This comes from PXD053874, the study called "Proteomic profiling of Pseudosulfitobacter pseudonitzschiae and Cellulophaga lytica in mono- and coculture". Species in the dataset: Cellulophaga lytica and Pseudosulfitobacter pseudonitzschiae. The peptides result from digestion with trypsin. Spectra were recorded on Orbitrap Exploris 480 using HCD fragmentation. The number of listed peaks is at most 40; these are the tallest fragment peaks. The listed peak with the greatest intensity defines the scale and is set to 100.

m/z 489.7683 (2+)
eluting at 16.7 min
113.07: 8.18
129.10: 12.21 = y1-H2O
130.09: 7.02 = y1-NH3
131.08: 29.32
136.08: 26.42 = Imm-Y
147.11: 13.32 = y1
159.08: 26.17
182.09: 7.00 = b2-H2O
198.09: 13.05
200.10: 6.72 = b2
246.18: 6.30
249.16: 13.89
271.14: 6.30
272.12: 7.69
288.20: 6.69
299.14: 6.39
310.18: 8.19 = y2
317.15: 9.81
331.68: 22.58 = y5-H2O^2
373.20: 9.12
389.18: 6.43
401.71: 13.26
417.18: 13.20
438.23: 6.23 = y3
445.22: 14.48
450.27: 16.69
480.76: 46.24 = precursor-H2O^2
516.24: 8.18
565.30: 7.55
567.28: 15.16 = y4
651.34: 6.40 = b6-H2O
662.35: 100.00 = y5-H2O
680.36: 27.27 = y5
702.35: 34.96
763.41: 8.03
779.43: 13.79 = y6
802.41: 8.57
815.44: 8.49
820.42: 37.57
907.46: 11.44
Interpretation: QAVLEQYK (high, 99%)
Modifications: none
Matched intensity: 49%
Cleavages seen: 6 of 7
Taxon: Cellulophaga lytica
Measured neutral mass: 977.522 Da
Apparently also in the isolation window: ASGTPDGFVK (2+), giving 159.08 -> b2; 246.18 -> y2; 317.15 -> b4; 450.27 -> y4; 565.30 -> y5; 820.42 -> y8; 907.46 -> y9